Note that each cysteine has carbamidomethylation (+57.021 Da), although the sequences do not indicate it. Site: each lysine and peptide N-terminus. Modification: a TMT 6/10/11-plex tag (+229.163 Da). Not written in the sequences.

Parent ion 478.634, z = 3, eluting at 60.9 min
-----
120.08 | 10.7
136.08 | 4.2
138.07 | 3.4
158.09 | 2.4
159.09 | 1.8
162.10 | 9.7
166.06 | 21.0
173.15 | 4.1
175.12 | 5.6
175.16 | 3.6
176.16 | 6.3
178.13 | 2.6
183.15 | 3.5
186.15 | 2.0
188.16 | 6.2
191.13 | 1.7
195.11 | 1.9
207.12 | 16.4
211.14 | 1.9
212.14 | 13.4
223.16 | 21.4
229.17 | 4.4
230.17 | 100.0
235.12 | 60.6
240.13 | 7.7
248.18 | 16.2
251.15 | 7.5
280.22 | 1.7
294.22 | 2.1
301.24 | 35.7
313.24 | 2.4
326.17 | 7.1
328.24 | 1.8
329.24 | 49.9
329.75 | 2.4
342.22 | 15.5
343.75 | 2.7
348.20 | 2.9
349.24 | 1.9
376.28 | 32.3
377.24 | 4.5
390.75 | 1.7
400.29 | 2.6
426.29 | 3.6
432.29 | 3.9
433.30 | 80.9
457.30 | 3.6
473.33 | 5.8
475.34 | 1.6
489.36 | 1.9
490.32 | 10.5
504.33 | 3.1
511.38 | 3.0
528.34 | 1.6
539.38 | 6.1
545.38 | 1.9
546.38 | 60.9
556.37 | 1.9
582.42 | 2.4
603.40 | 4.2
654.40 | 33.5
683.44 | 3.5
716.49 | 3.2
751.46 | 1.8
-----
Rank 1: VPLDPHIGK (confidence 99%)
Calculated monoisotopic mass: 1432.8808 Da
Matched intensity: 74%
Order not shown by the fragments: none
Explained peaks:
-----
120.08 | 10.7 ?
136.08 | 4.2 ?
138.07 | 3.4 ?
158.09 | 2.4 ?
159.09 | 1.8 ?
162.10 | 9.7 ?
166.06 | 21.0 ?
173.15 | 4.1 ?
175.12 | 5.6 ?
175.16 | 3.6 ?
176.16 | 6.3 ?
178.13 | 2.6 ?
183.15 | 3.5 internal PL-CO
186.15 | 2.0 ?
188.16 | 6.2 ?
191.13 | 1.7 ?
195.11 | 1.9 ?
207.12 | 16.4 internal PH-CO
211.14 | 1.9 internal PL
212.14 | 13.4 ?
223.16 | 21.4 internal HI-CO
229.17 | 4.4 ?
230.17 | 100.0 intact tag
235.12 | 60.6 internal PH
240.13 | 7.7 ?
248.18 | 16.2 ?
251.15 | 7.5 internal HI
280.22 | 1.7 ?
294.22 | 2.1 ?
301.24 | 35.7 a(1)
313.24 | 2.4 ?
326.17 | 7.1 internal PLD
328.24 | 1.8 ?
329.24 | 49.9 b(1)
329.75 | 2.4 ?
342.22 | 15.5 y(4)²⁺
343.75 | 2.7 ?
348.20 | 2.9 internal PHI
349.24 | 1.9 ?
376.28 | 32.3 y(1)
377.24 | 4.5 ?
390.75 | 1.7 y(5)²⁺
400.29 | 2.6 ?
426.29 | 3.6 b(2)
432.29 | 3.9 ?
433.30 | 80.9 y(2)
457.30 | 3.6 ?
473.33 | 5.8 ?
475.34 | 1.6 ?
489.36 | 1.9 ?
490.32 | 10.5 ?
504.33 | 3.1 ?
511.38 | 3.0 a(3)
528.34 | 1.6 ?
539.38 | 6.1 b(3)
545.38 | 1.9 ?
546.38 | 60.9 y(3)
556.37 | 1.9 ?
582.42 | 2.4 ?
603.40 | 4.2 ?
654.40 | 33.5 b(4)
683.44 | 3.5 y(4)
716.49 | 3.2 ?
751.46 | 1.8 b(5)
-----

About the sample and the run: Sample from Mus musculus. Sample conditions: material: liver. For digestion, trypsin was used. For these measurements the instrument was Q Exactive HF.